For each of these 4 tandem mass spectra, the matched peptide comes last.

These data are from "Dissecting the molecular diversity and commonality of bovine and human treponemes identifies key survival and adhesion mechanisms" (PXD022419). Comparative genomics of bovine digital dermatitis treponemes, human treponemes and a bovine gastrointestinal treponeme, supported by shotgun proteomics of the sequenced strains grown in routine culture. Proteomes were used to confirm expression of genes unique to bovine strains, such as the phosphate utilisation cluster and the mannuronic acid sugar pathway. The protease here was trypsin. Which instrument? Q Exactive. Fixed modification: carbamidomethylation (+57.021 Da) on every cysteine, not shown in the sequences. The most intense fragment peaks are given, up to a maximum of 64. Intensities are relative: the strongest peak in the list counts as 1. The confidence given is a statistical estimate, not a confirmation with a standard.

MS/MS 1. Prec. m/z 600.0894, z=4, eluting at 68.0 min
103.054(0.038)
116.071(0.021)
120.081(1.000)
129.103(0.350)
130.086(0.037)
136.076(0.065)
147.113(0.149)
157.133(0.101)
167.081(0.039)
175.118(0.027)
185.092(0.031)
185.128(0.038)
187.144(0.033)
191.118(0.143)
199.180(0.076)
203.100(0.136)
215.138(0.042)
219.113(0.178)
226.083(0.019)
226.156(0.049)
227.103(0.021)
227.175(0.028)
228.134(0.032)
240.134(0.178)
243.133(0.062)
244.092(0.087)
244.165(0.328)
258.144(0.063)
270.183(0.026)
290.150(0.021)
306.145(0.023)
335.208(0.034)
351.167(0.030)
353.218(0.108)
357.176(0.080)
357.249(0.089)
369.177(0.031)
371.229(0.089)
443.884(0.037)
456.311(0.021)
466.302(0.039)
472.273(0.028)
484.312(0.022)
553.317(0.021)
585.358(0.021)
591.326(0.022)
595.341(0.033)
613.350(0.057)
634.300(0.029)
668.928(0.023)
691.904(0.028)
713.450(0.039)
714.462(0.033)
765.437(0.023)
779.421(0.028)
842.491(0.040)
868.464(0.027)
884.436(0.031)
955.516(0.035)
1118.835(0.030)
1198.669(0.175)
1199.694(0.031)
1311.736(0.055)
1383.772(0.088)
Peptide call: EKIIEPSAFALNELEKLDLPK
Reliability: 99%
Theoretical neutral mass: 2396.3203 Da
Backbone bonds with an ion: 15 of 20
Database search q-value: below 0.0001
Protein: Leucine-rich repeat domain-containing protein (FUT82_03380, A0A0B7GWD2)
Measured neutral mass: 2396.328 Da
Ion assignments:
103.054(0.038) [none]
116.071(0.021) [none]
120.081(1.000) [Imm-F]
129.103(0.350) [y1-H2O]
130.086(0.037) [y1-NH3]
136.076(0.065) [none]
147.113(0.149) [y1]
157.133(0.101) [int. AL-CO]
167.081(0.039) [int. PS-H2O]
175.118(0.027) [none]
185.092(0.031) [int. PS]
185.128(0.038) [int. AL]
187.144(0.033) [none]
191.118(0.143) [int. AF-CO]
199.180(0.076) [int. II-CO]
203.100(0.136) [none]
215.138(0.042) [int. IE-CO]
219.113(0.178) [int. AF]
226.083(0.019) [int. NE-H2O]
226.156(0.049) [y2-H2O]
227.103(0.021) [int. EP]
227.175(0.028) [int. II]
228.134(0.032) [int. LN]
240.134(0.178) [b2-H2O]
243.133(0.062) [int. IE]
244.092(0.087) [int. NE]
244.165(0.328) [y2]
258.144(0.063) [b2]
270.183(0.026) [none]
290.150(0.021) [int. AFA]
306.145(0.023) [int. SAF]
335.208(0.034) [none]
351.167(0.030) [none]
353.218(0.108) [b3-H2O]
357.176(0.080) [int. LNE]
357.249(0.089) [y3]
369.177(0.031) [none]
371.229(0.089) [b3]
443.884(0.037) [none]
456.311(0.021) [none]
466.302(0.039) [b4-H2O]
472.273(0.028) [y4]
484.312(0.022) [b4]
553.317(0.021) [none]
585.358(0.021) [y5]
591.326(0.022) [b11-H2O²⁺]
595.341(0.033) [b5-H2O]
613.350(0.057) [b5]
634.300(0.029) [none]
668.928(0.023) [none]
691.904(0.028) [y12²⁺]
713.450(0.039) [y6]
714.462(0.033) [none]
765.437(0.023) [y13²⁺]
779.421(0.028) [b7-H2O]
842.491(0.040) [y7]
868.464(0.027) [b8]
884.436(0.031) [none]
955.516(0.035) [none]
1118.835(0.030) [none]
1198.669(0.175) [y10]
1199.694(0.031) [none]
1311.736(0.055) [y11]
1383.772(0.088) [none]

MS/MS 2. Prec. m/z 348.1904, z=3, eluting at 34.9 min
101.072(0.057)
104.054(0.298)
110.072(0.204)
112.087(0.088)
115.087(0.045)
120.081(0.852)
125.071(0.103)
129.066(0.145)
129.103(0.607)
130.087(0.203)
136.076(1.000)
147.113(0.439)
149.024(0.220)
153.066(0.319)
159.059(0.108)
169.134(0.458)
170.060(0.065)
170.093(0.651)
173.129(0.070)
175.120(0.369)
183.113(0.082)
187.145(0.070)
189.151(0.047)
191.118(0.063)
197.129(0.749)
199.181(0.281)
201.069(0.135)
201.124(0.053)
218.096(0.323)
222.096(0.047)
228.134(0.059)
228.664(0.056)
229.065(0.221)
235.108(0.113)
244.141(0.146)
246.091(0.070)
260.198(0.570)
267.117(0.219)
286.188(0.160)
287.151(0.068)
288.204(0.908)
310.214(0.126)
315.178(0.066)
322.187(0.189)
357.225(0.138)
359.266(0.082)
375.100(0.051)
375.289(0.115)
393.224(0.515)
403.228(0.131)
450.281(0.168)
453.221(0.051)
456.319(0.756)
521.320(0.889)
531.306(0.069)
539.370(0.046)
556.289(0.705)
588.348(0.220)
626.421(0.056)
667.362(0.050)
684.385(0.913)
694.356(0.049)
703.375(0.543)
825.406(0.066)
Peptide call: INMYAFRK
Reliability: 85%
Theoretical neutral mass: 1041.5430 Da
Backbone bonds with an ion: 5 of 7
Measured neutral mass: 1041.549 Da
Ion assignments:
101.072(0.057) [none]
104.054(0.298) [Imm-M]
110.072(0.204) [none]
112.087(0.088) [Imm-R-NH3]
115.087(0.045) [none]
120.081(0.852) [Imm-F]
125.071(0.103) [none]
129.066(0.145) [none]
129.103(0.607) [y1-H2O]
130.087(0.203) [y1-NH3]
136.076(1.000) [Imm-Y]
147.113(0.439) [y1]
149.024(0.220) [none]
153.066(0.319) [none]
159.059(0.108) [none]
169.134(0.458) [none]
170.060(0.065) [none]
170.093(0.651) [none]
173.129(0.070) [none]
175.120(0.369) [none]
183.113(0.082) [none]
187.145(0.070) [none]
189.151(0.047) [none]
191.118(0.063) [none]
197.129(0.749) [none]
199.181(0.281) [none]
201.069(0.135) [none]
201.124(0.053) [none]
218.096(0.323) [none]
222.096(0.047) [none]
228.134(0.059) [b2]
228.664(0.056) [none]
229.065(0.221) [none]
235.108(0.113) [none]
244.141(0.146) [none]
246.091(0.070) [none]
260.198(0.570) [none]
267.117(0.219) [none]
286.188(0.160) [y2-NH3]
287.151(0.068) [none]
288.204(0.908) [none]
310.214(0.126) [none]
315.178(0.066) [none]
322.187(0.189) [none]
357.225(0.138) [none]
359.266(0.082) [none]
375.100(0.051) [none]
375.289(0.115) [none]
393.224(0.515) [none]
403.228(0.131) [none]
450.281(0.168) [y3]
453.221(0.051) [none]
456.319(0.756) [none]
521.320(0.889) [y4]
531.306(0.069) [none]
539.370(0.046) [none]
556.289(0.705) [none]
588.348(0.220) [none]
626.421(0.056) [none]
667.362(0.050) [y5-NH3]
684.385(0.913) [y5]
694.356(0.049) [none]
703.375(0.543) [none]
825.406(0.066) [none]

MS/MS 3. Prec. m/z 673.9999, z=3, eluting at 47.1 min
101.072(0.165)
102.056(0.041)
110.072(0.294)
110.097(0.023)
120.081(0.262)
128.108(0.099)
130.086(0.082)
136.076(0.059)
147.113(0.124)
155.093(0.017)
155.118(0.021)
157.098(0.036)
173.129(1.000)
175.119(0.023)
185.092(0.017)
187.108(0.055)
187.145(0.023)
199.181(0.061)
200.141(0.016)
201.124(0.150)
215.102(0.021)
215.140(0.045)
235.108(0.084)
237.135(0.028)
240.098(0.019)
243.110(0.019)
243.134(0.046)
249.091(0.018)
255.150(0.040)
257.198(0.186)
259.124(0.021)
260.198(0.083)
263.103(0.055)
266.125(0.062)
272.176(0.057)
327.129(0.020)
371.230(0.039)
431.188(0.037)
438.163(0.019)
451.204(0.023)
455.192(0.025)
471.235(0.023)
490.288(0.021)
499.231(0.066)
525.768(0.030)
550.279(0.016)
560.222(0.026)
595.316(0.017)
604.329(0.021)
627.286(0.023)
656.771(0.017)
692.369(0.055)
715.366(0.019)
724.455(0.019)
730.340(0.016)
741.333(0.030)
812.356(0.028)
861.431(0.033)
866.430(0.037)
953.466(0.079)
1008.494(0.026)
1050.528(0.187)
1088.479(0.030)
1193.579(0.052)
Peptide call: TVDFVHQNAFEQNTEIK
Reliability: 99%
Theoretical neutral mass: 2018.9698 Da
Backbone bonds with an ion: 9 of 16
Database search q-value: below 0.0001
Protein: Leucine-rich repeat domain-containing protein (FUT82_03380, A0A0B7GWD2)
Measured neutral mass: 2018.978 Da
Ion assignments:
101.072(0.165) [Imm-Q]
102.056(0.041) [Imm-E]
110.072(0.294) [Imm-H]
110.097(0.023) [none]
120.081(0.262) [Imm-F]
128.108(0.099) [none]
130.086(0.082) [y1-NH3]
136.076(0.059) [none]
147.113(0.124) [y1]
155.093(0.017) [none]
155.118(0.021) [none]
157.098(0.036) [none]
173.129(1.000) [a2]
175.119(0.023) [none]
185.092(0.017) [none]
187.108(0.055) [int. VD-CO]
187.145(0.023) [none]
199.181(0.061) [none]
200.141(0.016) [none]
201.124(0.150) [b2]
215.102(0.021) [int. VD]
215.140(0.045) [int. EI-CO]
235.108(0.084) [int. DF-CO]
237.135(0.028) [y4-NH3²⁺]
240.098(0.019) [none]
243.110(0.019) [int. QN]
243.134(0.046) [int. EI]
249.091(0.018) [none]
255.150(0.040) [none]
257.198(0.186) [none]
259.124(0.021) [none]
260.198(0.083) [y2]
263.103(0.055) [int. DF]
266.125(0.062) [int. HQ]
272.176(0.057) [none]
327.129(0.020) [none]
371.230(0.039) [y3-H2O]
431.188(0.037) [none]
438.163(0.019) [none]
451.204(0.023) [int. HQNA]
455.192(0.025) [none]
471.235(0.023) [b8²⁺]
490.288(0.021) [y4]
499.231(0.066) [int. DFVH]
525.768(0.030) [none]
550.279(0.016) [none]
560.222(0.026) [none]
595.316(0.017) [none]
604.329(0.021) [y5]
627.286(0.023) [none]
656.771(0.017) [none]
692.369(0.055) [none]
715.366(0.019) [y6-NH3]
724.455(0.019) [none]
730.340(0.016) [none]
741.333(0.030) [none]
812.356(0.028) [none]
861.431(0.033) [y7]
866.430(0.037) [none]
953.466(0.079) [none]
1008.494(0.026) [y8]
1050.528(0.187) [none]
1088.479(0.030) [none]
1193.579(0.052) [y10]

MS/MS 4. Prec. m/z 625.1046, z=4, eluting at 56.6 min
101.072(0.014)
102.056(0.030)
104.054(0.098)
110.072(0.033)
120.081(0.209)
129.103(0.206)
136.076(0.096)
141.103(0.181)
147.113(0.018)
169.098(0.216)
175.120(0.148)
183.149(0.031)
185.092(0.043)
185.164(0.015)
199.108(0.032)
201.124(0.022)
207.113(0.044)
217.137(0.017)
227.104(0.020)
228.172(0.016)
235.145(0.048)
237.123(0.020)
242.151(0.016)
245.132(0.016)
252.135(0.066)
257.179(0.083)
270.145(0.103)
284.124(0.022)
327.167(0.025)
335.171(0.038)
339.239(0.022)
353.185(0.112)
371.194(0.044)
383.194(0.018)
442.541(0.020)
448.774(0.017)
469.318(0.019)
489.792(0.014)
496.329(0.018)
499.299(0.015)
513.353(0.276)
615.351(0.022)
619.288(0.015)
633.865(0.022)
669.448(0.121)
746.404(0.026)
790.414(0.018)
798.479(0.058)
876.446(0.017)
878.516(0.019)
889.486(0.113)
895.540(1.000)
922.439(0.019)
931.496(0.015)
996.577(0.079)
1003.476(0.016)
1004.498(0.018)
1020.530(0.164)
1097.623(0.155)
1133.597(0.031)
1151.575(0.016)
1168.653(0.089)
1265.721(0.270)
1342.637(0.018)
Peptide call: VKLQGFTDMIVPATTPEGVPIKR
Reliability: 99%
Theoretical neutral mass: 2496.3774 Da
Backbone bonds with an ion: 14 of 22
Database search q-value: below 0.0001
Protein: Leucine-rich repeat domain-containing protein (FUT82_03380, A0A0B7GWD2)
Measured neutral mass: 2496.389 Da
Ion assignments:
101.072(0.014) [Imm-Q]
102.056(0.030) [Imm-E]
104.054(0.098) [Imm-M]
110.072(0.033) [none]
120.081(0.209) [Imm-F]
129.103(0.206) [none]
136.076(0.096) [none]
141.103(0.181) [int. PA-CO]
147.113(0.018) [none]
169.098(0.216) [int. PA]
175.120(0.148) [y1]
183.149(0.031) [none]
185.092(0.043) [none]
185.164(0.015) [none]
199.108(0.032) [int. TP]
201.124(0.022) [none]
207.113(0.044) [none]
217.137(0.017) [int. MI-CO]
227.104(0.020) [int. PE]
228.172(0.016) [b2]
235.145(0.048) [none]
237.123(0.020) [none]
242.151(0.016) [int. LQ]
245.132(0.016) [int. MI]
252.135(0.066) [int. PAT-H2O]
257.179(0.083) [y4²⁺]
270.145(0.103) [int. PAT]
284.124(0.022) [int. PEG]
327.167(0.025) [none]
335.171(0.038) [none]
339.239(0.022) [int. PIK]
353.185(0.112) [none]
371.194(0.044) [int. PATT]
383.194(0.018) [int. PEGV]
442.541(0.020) [none]
448.774(0.017) [none]
469.318(0.019) [b4]
489.792(0.014) [y9-H2O²⁺]
496.329(0.018) [y4-NH3]
499.299(0.015) [none]
513.353(0.276) [y4]
615.351(0.022) [none]
619.288(0.015) [none]
633.865(0.022) [none]
669.448(0.121) [y6]
746.404(0.026) [none]
790.414(0.018) [none]
798.479(0.058) [y7]
876.446(0.017) [none]
878.516(0.019) [y8-NH3]
889.486(0.113) [b8]
895.540(1.000) [y8]
922.439(0.019) [none]
931.496(0.015) [none]
996.577(0.079) [y9]
1003.476(0.016) [b9-NH3]
1004.498(0.018) [none]
1020.530(0.164) [b9]
1097.623(0.155) [y10]
1133.597(0.031) [b10]
1151.575(0.016) [none]
1168.653(0.089) [y11]
1265.721(0.270) [y12]
1342.637(0.018) [none]